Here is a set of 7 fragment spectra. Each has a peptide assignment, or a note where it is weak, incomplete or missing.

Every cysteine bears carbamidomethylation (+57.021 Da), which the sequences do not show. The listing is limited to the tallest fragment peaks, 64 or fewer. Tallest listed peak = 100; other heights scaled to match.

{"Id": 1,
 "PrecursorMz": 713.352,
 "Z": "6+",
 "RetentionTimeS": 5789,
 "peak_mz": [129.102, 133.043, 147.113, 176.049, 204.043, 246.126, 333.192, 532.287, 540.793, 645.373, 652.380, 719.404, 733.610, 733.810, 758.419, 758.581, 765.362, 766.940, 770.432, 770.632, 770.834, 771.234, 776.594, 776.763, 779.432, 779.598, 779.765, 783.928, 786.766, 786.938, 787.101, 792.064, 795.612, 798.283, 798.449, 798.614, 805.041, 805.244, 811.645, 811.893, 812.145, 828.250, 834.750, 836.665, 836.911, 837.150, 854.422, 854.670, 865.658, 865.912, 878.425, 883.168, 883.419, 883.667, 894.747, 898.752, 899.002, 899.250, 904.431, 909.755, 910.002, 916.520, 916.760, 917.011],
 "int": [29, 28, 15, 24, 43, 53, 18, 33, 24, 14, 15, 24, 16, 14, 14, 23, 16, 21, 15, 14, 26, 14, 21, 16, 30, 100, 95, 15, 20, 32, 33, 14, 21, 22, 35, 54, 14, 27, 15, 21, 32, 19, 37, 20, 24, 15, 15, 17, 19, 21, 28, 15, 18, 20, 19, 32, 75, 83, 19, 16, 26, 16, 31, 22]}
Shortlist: {"EFARETQAVGSERVGTAERIADQMIAMGHSDNATIAQWK": "60%"}
Fragment matches:
147.113,y1+
333.192,y2+
532.287,y4+
645.373,y5+
765.362,y14++
792.064,b22+++
834.750,b23+++
878.425,b24+++
129.102,y1-H2O+

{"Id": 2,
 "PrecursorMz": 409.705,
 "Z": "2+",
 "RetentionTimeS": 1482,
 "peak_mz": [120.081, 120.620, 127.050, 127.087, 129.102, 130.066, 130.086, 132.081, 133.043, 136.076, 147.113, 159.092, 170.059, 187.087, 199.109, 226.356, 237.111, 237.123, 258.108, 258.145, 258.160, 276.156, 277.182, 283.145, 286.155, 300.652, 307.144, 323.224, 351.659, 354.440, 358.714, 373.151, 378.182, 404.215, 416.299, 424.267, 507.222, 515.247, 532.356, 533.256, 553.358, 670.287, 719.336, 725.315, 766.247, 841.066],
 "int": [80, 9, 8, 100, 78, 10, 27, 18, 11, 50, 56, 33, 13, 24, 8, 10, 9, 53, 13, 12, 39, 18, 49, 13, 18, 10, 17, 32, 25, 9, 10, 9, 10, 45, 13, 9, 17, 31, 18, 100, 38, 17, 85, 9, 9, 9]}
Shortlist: {"VWEGAEK": "90%"}
Fragment matches:
147.113,y1+
276.156,y2+
404.215,y4+
533.256,y5+
719.336,y6+
286.155,b2+
129.102,y1-H2O+
130.086,y1-NH3+
258.145,y2-H2O+
515.247,y5-H2O+
351.659,y6-NH3++
258.160,a2+
258.108,internal-EGA
373.151,internal-WEG
159.092,immonium W

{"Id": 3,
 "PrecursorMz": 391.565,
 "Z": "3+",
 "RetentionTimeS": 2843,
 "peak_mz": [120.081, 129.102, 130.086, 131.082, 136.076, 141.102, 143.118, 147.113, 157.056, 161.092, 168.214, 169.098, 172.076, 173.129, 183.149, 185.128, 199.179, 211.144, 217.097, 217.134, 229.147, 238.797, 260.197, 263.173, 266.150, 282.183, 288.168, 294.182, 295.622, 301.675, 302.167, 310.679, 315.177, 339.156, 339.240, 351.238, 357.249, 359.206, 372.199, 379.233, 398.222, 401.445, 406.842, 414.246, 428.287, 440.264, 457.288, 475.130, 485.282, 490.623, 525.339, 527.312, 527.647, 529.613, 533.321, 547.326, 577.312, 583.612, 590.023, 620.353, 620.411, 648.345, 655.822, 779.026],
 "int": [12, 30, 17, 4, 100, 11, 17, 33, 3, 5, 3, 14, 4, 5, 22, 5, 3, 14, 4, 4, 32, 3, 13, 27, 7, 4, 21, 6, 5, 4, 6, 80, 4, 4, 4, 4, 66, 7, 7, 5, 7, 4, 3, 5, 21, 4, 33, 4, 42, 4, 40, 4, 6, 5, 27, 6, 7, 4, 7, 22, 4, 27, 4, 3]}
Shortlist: {"ASRGLYPAPLK": "99%"}
Fragment matches:
147.113,y1+
260.197,y2+
357.249,y3+
428.287,y4+
525.339,y5+
263.173,y5++
315.177,b3+
372.199,b4+
485.282,b5+
648.345,b6+
129.102,y1-H2O+
130.086,y1-NH3+
339.240,y3-H2O+
131.082,a2+
457.288,a5+
620.353,a6+
141.102,internal-PA-CO
169.098,internal-PA
183.149,internal-PL-CO
211.144,internal-PL
266.150,internal-PAP
282.183,internal-APL
379.233,internal-PAPL
414.246,internal-SRGL
136.076,immonium Y

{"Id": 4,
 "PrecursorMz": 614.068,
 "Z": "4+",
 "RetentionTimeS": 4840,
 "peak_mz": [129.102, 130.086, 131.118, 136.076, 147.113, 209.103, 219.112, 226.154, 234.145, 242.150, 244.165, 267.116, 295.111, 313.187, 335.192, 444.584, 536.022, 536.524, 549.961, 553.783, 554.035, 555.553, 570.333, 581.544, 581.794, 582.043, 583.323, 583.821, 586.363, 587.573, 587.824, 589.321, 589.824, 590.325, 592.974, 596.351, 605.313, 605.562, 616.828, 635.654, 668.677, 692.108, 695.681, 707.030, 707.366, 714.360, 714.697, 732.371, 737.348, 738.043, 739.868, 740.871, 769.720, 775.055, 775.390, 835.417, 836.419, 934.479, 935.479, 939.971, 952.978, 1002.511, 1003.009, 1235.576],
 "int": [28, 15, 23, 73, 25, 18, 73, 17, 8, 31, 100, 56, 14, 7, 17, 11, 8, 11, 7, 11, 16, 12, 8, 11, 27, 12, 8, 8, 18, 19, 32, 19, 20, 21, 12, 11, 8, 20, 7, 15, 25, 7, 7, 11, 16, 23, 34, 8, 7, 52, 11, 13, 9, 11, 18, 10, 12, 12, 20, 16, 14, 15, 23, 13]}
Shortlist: {"LQAHVEEWESRARAVLQDTSK": "85%"}
Fragment matches:
147.113,y1+
234.145,y2+
335.192,y3+
444.584,y12+++
952.978,y16++
635.654,y16+++
714.360,y18+++
536.022,y18++++
738.043,y19+++
553.783,y19++++
242.150,b2+
313.187,b3+
707.030,b18+++
769.720,b20+++
129.102,y1-H2O+
130.086,y1-NH3+
554.035,y19++++ iso1
707.366,b18+++ iso1
714.697,y18+++ iso1

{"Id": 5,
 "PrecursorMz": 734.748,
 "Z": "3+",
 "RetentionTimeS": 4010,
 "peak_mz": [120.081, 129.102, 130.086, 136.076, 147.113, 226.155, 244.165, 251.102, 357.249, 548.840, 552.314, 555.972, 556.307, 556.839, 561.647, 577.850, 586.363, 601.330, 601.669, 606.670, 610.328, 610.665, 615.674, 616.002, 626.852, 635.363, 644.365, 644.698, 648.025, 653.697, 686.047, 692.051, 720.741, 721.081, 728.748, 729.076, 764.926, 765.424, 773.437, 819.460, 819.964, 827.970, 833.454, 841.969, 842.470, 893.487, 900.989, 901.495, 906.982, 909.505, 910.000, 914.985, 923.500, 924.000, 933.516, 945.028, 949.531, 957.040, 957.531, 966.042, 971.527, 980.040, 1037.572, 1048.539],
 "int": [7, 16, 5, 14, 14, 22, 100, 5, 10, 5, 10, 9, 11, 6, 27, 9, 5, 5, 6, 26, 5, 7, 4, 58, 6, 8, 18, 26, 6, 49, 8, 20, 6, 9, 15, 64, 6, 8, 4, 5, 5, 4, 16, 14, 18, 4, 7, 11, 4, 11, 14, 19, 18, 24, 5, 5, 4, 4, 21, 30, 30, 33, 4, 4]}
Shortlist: {"MQRTIVIRRDYLHYLPK": "90%"}
Fragment matches:
147.113,y1+
244.165,y2+
357.249,y3+
933.516,y7+
1048.539,y8+
577.850,b9++
635.363,b10++
773.437,b12++
841.969,b13++
923.500,b14++
980.040,b15++
129.102,y1-H2O+
130.086,y1-NH3+
226.155,y2-H2O+
626.852,b10-NH3++
764.926,b12-NH3++
833.454,b13-NH3++
914.985,b14-NH3++
971.527,b15-NH3++
728.748,precursor-H2O+++
729.076,precursor-NH3+++
136.076,immonium Y
765.424,b12-NH3++ iso1
842.470,b13++ iso1
924.000,b14++ iso1

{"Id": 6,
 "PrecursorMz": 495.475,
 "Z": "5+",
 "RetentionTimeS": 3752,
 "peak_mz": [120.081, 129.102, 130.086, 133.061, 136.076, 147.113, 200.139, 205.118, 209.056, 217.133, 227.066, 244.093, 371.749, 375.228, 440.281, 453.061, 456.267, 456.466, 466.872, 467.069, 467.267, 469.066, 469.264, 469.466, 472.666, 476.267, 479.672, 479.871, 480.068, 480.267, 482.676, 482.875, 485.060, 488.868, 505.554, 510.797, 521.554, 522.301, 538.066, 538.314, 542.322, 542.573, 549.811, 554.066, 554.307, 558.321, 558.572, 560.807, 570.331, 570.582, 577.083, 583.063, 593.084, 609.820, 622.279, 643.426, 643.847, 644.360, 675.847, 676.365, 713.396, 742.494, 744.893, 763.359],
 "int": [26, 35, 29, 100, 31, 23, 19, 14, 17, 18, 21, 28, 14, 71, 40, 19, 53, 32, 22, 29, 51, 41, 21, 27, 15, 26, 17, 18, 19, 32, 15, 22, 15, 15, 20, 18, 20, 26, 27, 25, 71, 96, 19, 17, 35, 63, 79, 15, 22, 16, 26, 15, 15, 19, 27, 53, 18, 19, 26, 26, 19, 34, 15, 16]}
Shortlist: {"DQFHIRM[Oxidation]RLHPFHVIRINK": "90%"}
Fragment matches:
147.113,y1+
643.426,y5+
742.494,y6+
371.749,y6++
440.281,y7++
375.228,y9+++
244.093,b2+
675.847,b10++
129.102,y1-H2O+
130.086,y1-NH3+
227.066,b2-NH3+
482.676,precursor-CH4SO^5
120.081,immonium F
482.875,precursor-CH4SO^5 iso1

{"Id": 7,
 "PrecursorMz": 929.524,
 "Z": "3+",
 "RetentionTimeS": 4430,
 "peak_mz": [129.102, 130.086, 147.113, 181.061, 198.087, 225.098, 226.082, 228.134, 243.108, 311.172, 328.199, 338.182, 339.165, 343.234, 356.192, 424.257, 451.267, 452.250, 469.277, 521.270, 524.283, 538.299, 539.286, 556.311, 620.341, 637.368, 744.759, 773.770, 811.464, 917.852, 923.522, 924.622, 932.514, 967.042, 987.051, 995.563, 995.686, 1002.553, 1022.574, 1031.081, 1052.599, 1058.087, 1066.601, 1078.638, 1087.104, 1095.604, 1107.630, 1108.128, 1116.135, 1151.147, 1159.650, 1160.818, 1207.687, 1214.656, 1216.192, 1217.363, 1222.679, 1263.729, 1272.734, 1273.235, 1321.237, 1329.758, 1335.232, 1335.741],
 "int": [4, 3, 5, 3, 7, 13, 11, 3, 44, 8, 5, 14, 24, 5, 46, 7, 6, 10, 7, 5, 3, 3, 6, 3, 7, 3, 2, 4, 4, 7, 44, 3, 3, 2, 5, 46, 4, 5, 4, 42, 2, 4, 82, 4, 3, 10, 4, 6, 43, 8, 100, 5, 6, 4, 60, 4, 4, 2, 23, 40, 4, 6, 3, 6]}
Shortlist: {"QNLLSVAAPVSQRASVSPARQVPSPVK": "90%"}
Fragment matches:
147.113,y1+
343.234,y3+
1078.638,y10+
995.563,y19++
1031.081,y20++
1066.601,y21++
1116.135,y22++
1159.650,y23++
1216.192,y24++
1272.734,y25++
1329.758,y26++
243.108,b2+
356.192,b3+
469.277,b4+
556.311,b5+
1222.679,b24++
129.102,y1-H2O+
130.086,y1-NH3+
987.051,y19-NH3++
1022.574,y20-NH3++
1058.087,y21-NH3++
1107.630,y22-NH3++
1151.147,y23-NH3++
1207.687,y24-NH3++
1263.729,y25-H2O++
1321.237,y26-NH3++
225.098,b2-H2O+
226.082,b2-NH3+
338.182,b3-H2O+
339.165,b3-NH3+
451.267,b4-H2O+
452.250,b4-NH3+
538.299,b5-H2O+
539.286,b5-NH3+
637.368,b6-H2O+
328.199,a3+
923.522,precursor-H2O+++
228.134,internal-NL
1108.128,y22-NH3++ iso1
1273.235,y25++ iso1

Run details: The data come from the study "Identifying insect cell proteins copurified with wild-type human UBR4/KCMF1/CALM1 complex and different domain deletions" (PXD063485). The sample analysed here came from Trichoplusia ni. Experimental condition: strain: High Five cells; material: purified recombinant human UBR4/KCMF1/CALM1 complex with copurified insect proteins; extract: HisTrap affinity and size-exclusion purification. Enzyme: trypsin. Fragmentation by HCD; spectra measured on Orbitrap Exploris 480.